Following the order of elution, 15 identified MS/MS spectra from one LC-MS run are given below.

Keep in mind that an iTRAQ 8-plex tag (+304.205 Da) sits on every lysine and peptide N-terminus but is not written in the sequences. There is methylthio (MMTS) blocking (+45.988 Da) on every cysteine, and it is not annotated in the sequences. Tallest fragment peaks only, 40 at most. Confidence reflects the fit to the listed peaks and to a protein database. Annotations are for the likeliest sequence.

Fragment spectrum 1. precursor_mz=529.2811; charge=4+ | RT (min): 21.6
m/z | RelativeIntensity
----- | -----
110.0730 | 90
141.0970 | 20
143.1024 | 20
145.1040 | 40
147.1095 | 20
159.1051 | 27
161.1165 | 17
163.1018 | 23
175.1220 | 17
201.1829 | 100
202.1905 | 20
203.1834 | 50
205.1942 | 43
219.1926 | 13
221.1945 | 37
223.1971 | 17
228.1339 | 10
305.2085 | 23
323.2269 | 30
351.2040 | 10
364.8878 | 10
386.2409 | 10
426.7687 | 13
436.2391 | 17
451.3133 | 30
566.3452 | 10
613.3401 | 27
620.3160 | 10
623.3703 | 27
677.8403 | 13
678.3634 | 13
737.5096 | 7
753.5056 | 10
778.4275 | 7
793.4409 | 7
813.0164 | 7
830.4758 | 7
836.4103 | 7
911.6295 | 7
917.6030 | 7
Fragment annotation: {"110.07": "H immonium", "451.31": "y1", "623.37": "y3", "613.34": "b5²⁺", "305.21": "cleaved tag", "436.24": "y5-H2O²⁺", "426.77": "b2²⁺", "677.84": "b6²⁺", "566.35": "y2", "737.51": "b1"}
Call: KDEEDEHGDK [99%]
Monoisotopic mass: 2113.1056 Da | Intensity explained: 30% | Observed mass: 2113.095 Da | Order not shown by the fragments: E3-D5

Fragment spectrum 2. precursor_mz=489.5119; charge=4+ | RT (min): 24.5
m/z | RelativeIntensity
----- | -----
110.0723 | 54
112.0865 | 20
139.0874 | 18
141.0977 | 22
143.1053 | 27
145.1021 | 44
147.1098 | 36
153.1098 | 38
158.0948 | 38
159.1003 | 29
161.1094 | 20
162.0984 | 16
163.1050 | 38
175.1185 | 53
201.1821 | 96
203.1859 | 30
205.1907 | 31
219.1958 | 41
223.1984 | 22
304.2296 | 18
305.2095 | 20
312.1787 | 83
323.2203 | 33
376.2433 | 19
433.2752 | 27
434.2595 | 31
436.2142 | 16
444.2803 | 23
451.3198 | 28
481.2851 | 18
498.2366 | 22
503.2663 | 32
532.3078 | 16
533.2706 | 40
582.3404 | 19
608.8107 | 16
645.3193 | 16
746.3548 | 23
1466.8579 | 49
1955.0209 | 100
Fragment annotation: {"1955.02": "precursor", "175.12": "y1", "533.27": "y5", "158.09": "y1-NH3", "503.27": "y10²⁺", "112.09": "R-NH3 immonium", "436.21": "y4", "608.81": "y13²⁺"}
Call: RMFGGPGTASRPSSSR [90%]
Monoisotopic mass: 1954.0110 Da | Intensity explained: 24% | Observed mass: 1954.018 Da | Order not shown by the fragments: R1-F3, G4-P6, G7-R11

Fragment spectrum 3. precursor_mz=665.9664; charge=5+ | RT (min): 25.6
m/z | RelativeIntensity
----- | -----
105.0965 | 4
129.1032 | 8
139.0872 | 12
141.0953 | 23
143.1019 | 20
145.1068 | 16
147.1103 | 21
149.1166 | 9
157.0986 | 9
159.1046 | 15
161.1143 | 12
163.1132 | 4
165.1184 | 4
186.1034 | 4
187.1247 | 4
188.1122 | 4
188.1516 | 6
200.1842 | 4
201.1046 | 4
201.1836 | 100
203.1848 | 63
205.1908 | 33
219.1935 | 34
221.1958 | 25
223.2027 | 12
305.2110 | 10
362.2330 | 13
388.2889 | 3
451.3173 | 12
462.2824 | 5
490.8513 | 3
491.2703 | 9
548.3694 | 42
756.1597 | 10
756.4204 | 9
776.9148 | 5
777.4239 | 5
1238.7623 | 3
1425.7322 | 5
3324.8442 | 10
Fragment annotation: {"548.37": "y2", "362.23": "b1", "451.32": "y1", "305.21": "cleaved tag", "491.27": "b2", "1425.73": "b7", "1238.76": "y5"}
Call: GEKEEEDKDDEEKPK [90%]
Monoisotopic mass: 3324.8278 Da | Intensity explained: 16% | Observed mass: 3324.796 Da | Order not shown by the fragments: K3-D7, K8-D10, E11-K13

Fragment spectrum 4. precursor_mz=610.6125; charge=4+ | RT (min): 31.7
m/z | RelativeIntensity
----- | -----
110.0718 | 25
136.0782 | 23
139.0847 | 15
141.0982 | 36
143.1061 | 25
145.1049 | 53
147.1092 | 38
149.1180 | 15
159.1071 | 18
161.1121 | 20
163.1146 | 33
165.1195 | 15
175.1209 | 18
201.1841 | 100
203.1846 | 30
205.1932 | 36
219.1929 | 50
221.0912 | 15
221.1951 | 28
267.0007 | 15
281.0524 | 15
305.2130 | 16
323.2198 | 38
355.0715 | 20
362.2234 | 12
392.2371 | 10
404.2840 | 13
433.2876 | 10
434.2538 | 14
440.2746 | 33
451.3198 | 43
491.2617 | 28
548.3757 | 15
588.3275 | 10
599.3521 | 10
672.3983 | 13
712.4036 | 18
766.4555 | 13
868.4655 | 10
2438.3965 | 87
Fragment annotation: {"451.32": "y1", "305.21": "cleaved tag", "434.25": "b1", "672.40": "y10²⁺", "588.33": "b3"}
Call: EGPLPAARPAGATLERPK [90%]
Monoisotopic mass: 2438.4219 Da | Intensity explained: 9% | Observed mass: 2438.421 Da | Order not shown by the fragments: G2-P3, L4-R8, P9-P17

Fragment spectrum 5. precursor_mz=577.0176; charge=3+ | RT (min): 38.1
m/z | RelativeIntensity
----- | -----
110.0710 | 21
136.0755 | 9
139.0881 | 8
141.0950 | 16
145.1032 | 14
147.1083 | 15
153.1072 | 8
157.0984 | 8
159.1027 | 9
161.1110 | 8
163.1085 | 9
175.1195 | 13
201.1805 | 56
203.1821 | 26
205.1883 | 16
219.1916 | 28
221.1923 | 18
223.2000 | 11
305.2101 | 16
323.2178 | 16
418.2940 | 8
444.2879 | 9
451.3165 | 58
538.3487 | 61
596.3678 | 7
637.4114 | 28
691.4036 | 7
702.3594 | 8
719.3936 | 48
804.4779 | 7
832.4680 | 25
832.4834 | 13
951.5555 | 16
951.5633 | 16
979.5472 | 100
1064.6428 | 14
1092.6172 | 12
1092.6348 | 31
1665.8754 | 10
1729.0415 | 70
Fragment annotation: {"979.55": "b5", "1729.04": "precursor", "538.35": "y2", "451.32": "y1", "719.39": "b3", "1092.63": "b6", "637.41": "y3", "305.21": "cleaved tag", "951.56": "a5", "1064.64": "a6", "832.48": "b4", "702.36": "b3-NH3", "691.40": "a3"}
Call: REELFIVSK [99%]
Monoisotopic mass: 1728.0395 Da | Intensity explained: 54% | Observed mass: 1728.031 Da | Order not shown by the fragments: R1-E3

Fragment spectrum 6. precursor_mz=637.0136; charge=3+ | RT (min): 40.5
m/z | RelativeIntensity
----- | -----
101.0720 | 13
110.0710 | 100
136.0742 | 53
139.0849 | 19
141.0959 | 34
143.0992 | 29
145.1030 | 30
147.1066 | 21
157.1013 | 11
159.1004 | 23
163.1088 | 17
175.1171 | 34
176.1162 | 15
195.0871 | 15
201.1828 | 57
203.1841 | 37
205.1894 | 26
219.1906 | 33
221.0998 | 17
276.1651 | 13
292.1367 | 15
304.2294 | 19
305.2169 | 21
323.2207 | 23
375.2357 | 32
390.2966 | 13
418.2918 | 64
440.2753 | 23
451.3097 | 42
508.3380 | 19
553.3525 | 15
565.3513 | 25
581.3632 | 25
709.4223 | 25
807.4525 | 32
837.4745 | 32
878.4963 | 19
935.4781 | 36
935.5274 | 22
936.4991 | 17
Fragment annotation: {"110.07": "H immonium", "418.29": "b1", "136.07": "Y immonium", "935.48": "y9", "175.12": "y1", "375.24": "y3", "837.47": "b4", "581.36": "b2", "709.42": "b3", "101.07": "Q immonium", "276.17": "y2", "390.30": "a1"}
Call: LYQQHGAGLFDVTR [99%]
Monoisotopic mass: 1908.0160 Da | Intensity explained: 39% | Observed mass: 1908.019 Da | Order not shown by the fragments: G6-D11

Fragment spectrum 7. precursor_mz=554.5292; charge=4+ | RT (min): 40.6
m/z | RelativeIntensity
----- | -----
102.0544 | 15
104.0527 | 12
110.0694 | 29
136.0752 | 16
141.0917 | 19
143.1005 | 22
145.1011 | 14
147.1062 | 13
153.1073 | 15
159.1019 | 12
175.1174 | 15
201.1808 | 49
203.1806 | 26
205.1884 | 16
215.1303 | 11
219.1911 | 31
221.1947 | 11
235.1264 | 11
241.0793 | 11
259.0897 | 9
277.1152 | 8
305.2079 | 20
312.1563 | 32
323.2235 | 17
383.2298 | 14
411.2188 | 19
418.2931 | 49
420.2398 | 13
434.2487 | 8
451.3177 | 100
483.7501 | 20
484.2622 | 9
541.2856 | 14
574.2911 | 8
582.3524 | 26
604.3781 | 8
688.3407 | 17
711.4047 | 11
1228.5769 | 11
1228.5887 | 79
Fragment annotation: {"451.32": "y1", "1228.59": "b8", "582.35": "y2", "483.75": "b6²⁺", "688.34": "b9²⁺", "102.05": "E immonium", "104.05": "M immonium", "711.40": "y3"}
Call: RMTGSEFDFEEMK [99%]
Monoisotopic mass: 2214.0910 Da | Intensity explained: 33% | Observed mass: 2214.088 Da | Order not shown by the fragments: R1-E6, F7-D8

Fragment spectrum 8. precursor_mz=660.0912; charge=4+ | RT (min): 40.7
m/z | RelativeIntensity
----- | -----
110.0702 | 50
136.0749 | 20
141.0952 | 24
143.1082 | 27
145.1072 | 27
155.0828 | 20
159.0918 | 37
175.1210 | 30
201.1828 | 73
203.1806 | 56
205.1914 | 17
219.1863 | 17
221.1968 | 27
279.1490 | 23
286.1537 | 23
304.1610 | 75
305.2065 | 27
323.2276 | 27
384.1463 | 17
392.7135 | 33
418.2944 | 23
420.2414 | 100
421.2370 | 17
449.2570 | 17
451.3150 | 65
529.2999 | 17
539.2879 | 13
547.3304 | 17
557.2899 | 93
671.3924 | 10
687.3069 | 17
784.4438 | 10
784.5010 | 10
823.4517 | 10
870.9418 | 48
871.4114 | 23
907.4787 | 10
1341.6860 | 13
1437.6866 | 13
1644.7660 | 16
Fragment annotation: {"420.24": "b1", "557.29": "b2", "304.16": "y2", "110.07": "H immonium", "392.71": "b4²⁺", "175.12": "y1", "279.15": "b2²⁺", "286.15": "y2-H2O", "155.08": "PG internal", "449.26": "b5²⁺", "529.30": "a2", "687.31": "y6", "539.29": "b2-H2O"}
Call: DHINLPGFSGQNPLRGPNDER [90%]
Monoisotopic mass: 2636.3362 Da | Intensity explained: 43% | Observed mass: 2636.336 Da | Order not shown by the fragments: I3-N4, P6-R15, G16-D19

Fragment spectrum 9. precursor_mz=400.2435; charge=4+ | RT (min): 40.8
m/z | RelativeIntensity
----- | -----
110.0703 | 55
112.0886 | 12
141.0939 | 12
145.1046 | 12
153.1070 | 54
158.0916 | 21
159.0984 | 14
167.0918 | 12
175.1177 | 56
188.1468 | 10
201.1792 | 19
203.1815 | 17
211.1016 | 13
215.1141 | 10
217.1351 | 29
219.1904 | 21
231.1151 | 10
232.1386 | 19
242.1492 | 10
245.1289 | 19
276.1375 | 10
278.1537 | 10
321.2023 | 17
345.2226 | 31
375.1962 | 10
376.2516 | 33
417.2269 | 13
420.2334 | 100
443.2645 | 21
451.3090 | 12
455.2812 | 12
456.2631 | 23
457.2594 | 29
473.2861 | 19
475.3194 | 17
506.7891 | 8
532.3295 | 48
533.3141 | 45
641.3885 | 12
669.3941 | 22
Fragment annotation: {"175.12": "y1", "110.07": "H immonium", "532.33": "b3", "533.31": "precursor³⁺", "376.25": "b1", "345.22": "y3", "457.26": "b6²⁺", "456.26": "y4-NH3", "669.39": "b4", "158.09": "y1-NH3", "232.14": "y2", "245.13": "PF internal", "473.29": "y4", "475.32": "b2", "242.15": "IQ internal", "215.11": "y2-NH3", "506.79": "b7²⁺"}
Call: AVGHPFVIQLGR [99%]
Monoisotopic mass: 1596.9407 Da | Intensity explained: 51% | Observed mass: 1596.945 Da | Order not shown by the fragments: P5-F6

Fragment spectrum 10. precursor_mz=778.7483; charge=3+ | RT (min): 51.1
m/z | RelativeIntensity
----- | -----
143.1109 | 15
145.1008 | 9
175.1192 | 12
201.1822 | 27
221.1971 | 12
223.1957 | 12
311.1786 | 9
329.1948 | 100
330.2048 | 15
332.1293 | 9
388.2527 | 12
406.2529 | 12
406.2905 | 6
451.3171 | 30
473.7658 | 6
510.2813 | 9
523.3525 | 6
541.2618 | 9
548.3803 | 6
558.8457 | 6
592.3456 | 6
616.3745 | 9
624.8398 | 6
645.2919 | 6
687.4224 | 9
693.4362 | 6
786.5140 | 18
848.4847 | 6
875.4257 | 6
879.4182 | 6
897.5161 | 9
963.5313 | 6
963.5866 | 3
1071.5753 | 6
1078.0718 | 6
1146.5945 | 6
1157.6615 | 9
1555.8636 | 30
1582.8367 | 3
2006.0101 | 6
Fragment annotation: {"329.19": "y3", "786.51": "b5", "175.12": "y1", "406.25": "b1", "311.18": "y3-H2O", "541.26": "y5", "687.42": "b4", "897.52": "b6-H2O", "1157.66": "b8", "645.29": "y12-NH3²⁺", "1071.58": "b18-H2O²⁺", "2006.01": "b16"}
Call: TPLAVELEVLDGHDPDPGR [90%]
Monoisotopic mass: 2333.2170 Da | Intensity explained: 42% | Observed mass: 2333.223 Da | Order not shown by the fragments: P2-A4, E6-E8, V9-D14, P15-D16, P17-G18

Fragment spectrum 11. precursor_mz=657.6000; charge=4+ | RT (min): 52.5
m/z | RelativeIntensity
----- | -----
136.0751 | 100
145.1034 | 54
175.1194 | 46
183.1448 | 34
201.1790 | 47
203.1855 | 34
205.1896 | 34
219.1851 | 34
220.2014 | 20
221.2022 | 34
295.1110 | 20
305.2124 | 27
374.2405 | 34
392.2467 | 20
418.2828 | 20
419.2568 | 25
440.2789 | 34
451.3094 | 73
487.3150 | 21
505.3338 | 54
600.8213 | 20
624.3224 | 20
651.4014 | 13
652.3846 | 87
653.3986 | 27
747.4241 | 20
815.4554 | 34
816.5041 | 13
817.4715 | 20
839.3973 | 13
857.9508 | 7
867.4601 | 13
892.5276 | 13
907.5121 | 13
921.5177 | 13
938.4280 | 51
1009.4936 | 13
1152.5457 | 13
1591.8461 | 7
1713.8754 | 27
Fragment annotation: {"136.08": "Y immonium", "652.38": "b3", "505.33": "b2", "938.43": "y8", "175.12": "y1", "815.46": "b4", "305.21": "cleaved tag", "1713.88": "y12", "487.32": "b2-H2O", "392.25": "b1"}
Call: SIFYVPDMKPSMFDVSR [90%]
Monoisotopic mass: 2626.3749 Da | Intensity explained: 39% | Observed mass: 2626.371 Da | Order not shown by the fragments: P6-K9, P10-S16

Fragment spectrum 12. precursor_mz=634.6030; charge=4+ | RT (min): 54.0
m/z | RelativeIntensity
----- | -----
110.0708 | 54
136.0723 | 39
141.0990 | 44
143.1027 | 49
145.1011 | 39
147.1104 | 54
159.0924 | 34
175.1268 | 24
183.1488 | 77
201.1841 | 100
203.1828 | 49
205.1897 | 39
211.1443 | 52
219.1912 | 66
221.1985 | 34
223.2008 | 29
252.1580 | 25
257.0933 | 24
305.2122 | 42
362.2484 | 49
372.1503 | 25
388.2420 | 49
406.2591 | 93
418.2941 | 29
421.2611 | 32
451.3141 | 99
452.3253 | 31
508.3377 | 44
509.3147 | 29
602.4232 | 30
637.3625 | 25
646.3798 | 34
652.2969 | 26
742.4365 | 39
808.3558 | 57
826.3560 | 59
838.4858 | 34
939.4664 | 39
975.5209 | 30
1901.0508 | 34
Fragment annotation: {"451.31": "y1", "406.26": "b1", "808.36": "b5-H2O", "110.07": "H immonium", "508.34": "y2", "305.21": "cleaved tag", "742.44": "y12²⁺", "939.47": "b6", "838.49": "y6", "637.36": "y10²⁺"}
Call: TPCSSLLPLLNAHAATSGK [90%]
Monoisotopic mass: 2534.3810 Da | Intensity explained: 30% | Observed mass: 2534.383 Da | Order not shown by the fragments: P2-L6, P8-L9, L10-H13, A14-S17

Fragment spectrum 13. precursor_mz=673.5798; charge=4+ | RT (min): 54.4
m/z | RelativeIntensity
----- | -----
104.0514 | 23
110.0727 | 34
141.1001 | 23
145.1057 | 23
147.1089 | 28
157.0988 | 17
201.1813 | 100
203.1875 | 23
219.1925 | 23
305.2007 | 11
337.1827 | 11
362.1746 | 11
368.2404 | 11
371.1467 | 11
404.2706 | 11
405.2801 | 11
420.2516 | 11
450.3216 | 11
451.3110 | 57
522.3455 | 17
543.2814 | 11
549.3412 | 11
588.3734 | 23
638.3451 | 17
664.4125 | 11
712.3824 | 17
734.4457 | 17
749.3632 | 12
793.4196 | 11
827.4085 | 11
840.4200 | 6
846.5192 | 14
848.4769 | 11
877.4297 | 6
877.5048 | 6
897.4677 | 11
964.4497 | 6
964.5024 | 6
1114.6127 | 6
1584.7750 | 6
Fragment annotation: {"451.31": "y1", "110.07": "H immonium", "588.37": "y2", "104.05": "M immonium", "543.28": "b7²⁺", "877.43": "b5", "1114.61": "y6"}
Call: PSQMEHAMETMMFTFHK [90%]
Monoisotopic mass: 2690.2939 Da | Intensity explained: 23% | Observed mass: 2690.290 Da | Order not shown by the fragments: P1-E5, H6-A7, M8-M11, M12-F15

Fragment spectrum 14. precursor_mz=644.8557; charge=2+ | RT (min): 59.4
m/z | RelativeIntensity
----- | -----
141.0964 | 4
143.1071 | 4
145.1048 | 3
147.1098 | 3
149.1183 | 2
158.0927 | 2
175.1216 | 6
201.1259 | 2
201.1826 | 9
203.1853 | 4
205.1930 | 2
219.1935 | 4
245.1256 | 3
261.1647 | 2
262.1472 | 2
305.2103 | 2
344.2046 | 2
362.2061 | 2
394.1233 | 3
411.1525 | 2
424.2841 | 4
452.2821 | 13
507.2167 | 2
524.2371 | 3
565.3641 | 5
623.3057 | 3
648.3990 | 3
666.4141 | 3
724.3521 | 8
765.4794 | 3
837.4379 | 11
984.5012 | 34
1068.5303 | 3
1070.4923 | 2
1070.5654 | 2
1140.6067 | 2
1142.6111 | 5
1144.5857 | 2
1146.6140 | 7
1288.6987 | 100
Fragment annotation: {"452.28": "b1", "837.44": "y7", "724.35": "y6", "175.12": "y1", "565.36": "b2", "424.28": "a1", "394.12": "y3-NH3", "648.40": "b3-H2O", "245.13": "y2-NH3", "666.41": "b3", "765.48": "b4", "524.24": "y4", "623.31": "y5", "158.09": "y1-NH3", "507.22": "y4-NH3", "262.15": "y2", "411.15": "y3"}
Call: FLTVLCSR [99%]
Monoisotopic mass: 1287.6986 Da | Intensity explained: 27% | Observed mass: 1287.697 Da | Order not shown by the fragments: none

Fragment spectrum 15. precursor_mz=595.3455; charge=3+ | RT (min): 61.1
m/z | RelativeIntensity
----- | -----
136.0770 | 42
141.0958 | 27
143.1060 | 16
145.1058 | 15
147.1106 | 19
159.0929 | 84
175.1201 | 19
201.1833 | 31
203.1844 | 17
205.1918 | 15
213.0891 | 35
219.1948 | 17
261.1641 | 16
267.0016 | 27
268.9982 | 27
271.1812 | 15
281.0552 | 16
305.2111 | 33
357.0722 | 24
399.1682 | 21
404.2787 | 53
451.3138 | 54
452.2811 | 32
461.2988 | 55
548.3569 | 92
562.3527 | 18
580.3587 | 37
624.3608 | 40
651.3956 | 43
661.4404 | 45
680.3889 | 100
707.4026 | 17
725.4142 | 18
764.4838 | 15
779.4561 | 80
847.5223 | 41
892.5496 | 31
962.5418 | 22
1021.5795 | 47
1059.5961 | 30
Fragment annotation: {"548.36": "y4", "159.09": "W immonium", "461.30": "b2", "404.28": "b1", "661.44": "y5", "136.08": "Y immonium", "847.52": "y6", "624.36": "b3", "213.09": "PD internal", "305.21": "cleaved tag", "1059.60": "y8", "962.54": "y7", "399.17": "PDW internal", "175.12": "y1", "725.41": "b4", "707.40": "b4-H2O", "271.18": "y2-NH3"}
Call: VGYTPDWIFLLR [90%]
Monoisotopic mass: 1782.9975 Da | Intensity explained: 48% | Observed mass: 1783.015 Da | Order not shown by the fragments: F9-L11

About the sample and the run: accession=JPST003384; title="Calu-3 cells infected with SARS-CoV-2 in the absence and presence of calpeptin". The sample was sourced from Homo sapiens. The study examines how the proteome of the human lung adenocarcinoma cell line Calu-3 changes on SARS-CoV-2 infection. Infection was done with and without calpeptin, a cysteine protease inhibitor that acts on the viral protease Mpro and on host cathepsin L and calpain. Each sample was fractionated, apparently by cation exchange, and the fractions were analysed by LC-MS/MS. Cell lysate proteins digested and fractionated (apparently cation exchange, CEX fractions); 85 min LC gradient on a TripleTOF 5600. The sample: strain: Calu-3; material: cells. The digesting enzyme was trypsin. The data come from TripleTOF 5600.